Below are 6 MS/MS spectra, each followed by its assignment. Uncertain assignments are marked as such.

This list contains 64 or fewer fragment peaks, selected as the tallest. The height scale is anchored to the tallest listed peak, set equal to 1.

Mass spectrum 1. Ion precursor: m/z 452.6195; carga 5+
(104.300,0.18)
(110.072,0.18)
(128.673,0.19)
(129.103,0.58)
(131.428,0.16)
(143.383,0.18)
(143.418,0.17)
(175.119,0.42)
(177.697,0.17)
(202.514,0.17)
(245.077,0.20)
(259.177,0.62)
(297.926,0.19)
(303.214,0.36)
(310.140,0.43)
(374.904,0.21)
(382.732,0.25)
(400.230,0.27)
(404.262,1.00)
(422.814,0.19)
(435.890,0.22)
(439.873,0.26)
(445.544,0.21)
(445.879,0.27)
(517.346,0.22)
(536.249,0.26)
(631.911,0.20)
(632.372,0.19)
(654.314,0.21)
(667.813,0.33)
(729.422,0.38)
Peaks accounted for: no ion series assigned
Possible sequences: no reliable match
Neutral mass: 2258.061 Da

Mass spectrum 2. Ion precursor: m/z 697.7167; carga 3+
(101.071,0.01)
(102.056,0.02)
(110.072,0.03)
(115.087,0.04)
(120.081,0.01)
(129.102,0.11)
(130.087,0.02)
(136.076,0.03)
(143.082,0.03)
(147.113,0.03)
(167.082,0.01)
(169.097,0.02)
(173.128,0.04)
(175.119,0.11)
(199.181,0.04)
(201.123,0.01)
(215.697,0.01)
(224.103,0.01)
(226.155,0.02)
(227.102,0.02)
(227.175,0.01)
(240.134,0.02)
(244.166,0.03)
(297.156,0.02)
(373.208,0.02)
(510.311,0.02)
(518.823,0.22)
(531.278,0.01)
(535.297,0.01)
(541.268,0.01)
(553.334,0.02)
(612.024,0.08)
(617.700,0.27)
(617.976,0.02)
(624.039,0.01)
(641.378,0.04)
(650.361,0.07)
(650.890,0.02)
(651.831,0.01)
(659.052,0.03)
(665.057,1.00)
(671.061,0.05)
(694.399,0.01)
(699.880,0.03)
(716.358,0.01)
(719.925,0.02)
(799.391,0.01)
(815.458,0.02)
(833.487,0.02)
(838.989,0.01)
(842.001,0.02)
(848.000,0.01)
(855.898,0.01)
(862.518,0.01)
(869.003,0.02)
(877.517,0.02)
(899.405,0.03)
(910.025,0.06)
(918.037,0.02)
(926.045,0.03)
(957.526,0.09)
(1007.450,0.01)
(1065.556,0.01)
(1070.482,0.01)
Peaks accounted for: no ion series assigned
Possible sequences: unassigned
Neutral mass: 2090.128 Da

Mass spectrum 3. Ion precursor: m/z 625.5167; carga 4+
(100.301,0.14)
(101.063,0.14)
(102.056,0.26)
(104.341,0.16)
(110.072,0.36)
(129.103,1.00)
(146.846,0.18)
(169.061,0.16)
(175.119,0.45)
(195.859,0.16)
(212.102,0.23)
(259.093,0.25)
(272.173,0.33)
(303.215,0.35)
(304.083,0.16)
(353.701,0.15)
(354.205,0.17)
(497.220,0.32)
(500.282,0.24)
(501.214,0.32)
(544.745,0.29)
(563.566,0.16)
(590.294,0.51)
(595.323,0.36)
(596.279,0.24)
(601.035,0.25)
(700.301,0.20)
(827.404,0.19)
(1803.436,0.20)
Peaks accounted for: no ion series assigned
Possible sequences: unknown
Neutral mass: 2498.038 Da

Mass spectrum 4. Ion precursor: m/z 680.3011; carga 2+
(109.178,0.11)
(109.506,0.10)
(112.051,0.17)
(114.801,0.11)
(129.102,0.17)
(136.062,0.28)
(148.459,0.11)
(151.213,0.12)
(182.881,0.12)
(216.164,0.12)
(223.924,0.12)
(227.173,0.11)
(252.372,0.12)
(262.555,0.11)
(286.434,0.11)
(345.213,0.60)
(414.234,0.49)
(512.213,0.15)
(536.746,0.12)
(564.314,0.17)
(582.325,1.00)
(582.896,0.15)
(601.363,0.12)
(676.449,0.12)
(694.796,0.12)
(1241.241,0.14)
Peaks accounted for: no ion series assigned
Possible sequences: unassigned
Neutral mass: 1358.588 Da

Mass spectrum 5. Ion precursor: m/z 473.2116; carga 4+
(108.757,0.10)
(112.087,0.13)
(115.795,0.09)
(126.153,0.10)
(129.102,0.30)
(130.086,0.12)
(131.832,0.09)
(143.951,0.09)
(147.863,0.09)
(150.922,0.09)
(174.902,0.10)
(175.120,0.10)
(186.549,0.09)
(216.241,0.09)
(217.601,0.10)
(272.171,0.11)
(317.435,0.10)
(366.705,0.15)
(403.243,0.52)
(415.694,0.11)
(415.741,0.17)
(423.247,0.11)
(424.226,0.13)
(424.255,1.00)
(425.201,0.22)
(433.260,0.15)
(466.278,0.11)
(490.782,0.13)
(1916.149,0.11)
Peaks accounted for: no ion series assigned
Possible sequences: no peptide assigned
Neutral mass: 1888.817 Da

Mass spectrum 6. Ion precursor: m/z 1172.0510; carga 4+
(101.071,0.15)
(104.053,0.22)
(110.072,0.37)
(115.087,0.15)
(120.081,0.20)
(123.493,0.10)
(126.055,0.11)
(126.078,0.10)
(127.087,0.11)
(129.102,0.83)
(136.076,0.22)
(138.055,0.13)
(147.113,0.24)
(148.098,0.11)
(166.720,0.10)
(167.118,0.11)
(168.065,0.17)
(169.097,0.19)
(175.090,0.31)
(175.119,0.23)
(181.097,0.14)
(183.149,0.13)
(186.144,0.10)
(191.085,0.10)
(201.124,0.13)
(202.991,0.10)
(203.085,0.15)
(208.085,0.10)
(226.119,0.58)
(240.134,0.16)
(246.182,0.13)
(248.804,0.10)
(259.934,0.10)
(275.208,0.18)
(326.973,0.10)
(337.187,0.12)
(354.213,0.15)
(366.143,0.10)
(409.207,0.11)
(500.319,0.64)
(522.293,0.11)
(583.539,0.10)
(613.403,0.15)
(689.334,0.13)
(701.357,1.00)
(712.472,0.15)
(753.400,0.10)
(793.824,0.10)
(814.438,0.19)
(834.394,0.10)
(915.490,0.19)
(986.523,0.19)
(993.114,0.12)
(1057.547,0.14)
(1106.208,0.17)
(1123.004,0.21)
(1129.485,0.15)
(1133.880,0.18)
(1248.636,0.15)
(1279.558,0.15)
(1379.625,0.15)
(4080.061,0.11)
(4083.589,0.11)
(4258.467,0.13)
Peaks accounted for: no ion series assigned
Possible sequences: not identified
Neutral mass: 4684.175 Da

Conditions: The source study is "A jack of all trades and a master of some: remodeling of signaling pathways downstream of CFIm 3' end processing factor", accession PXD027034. The specimen is from Homo sapiens. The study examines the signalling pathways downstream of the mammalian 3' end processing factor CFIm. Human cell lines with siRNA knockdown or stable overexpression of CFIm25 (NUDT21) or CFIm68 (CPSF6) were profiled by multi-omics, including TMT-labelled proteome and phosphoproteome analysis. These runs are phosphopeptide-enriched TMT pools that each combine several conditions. Instrument: Q Exactive HF.